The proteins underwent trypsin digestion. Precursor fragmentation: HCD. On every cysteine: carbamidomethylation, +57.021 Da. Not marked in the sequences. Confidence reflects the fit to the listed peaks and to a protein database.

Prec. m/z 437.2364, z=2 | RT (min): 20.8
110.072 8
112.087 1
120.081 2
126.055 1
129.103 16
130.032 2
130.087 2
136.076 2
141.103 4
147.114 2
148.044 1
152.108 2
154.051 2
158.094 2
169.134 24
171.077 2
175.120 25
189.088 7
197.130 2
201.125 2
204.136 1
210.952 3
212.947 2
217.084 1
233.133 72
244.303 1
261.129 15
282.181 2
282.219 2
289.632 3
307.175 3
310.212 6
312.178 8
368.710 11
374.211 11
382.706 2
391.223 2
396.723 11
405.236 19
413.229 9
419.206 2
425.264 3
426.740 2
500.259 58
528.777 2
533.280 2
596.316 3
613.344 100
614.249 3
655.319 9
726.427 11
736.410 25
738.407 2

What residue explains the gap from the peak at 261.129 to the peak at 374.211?
The gap equals 113.082 and corresponds to leucine or isoleucine (L/I), which has a residue mass of 113.084.

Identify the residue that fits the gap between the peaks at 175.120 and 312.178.
Here the gap is 137.058, a match for histidine (H) with its residue mass of 137.059.

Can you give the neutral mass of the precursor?
In daltons, 872.458, from (m/z − 1.00728) × 2.

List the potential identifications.
M[Oxidation]ILSTHR
Certainty: very high, 99%

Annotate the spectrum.
110.072,immonium H
112.087,immonium R-NH3
158.094,y1-NH3
171.077,ST-H2O internal
175.120,y1
189.088,ST internal
197.130,b2-CH4SO
201.125,LS internal
233.133,a2
261.129,b2
307.175,y5^2
310.212,b3-CH4SO
312.178,y2
374.211,b3
405.236,precursor-CH4SO^2
413.229,y3
500.259,y4
596.316,y5-NH3
613.344,y5
726.427,y6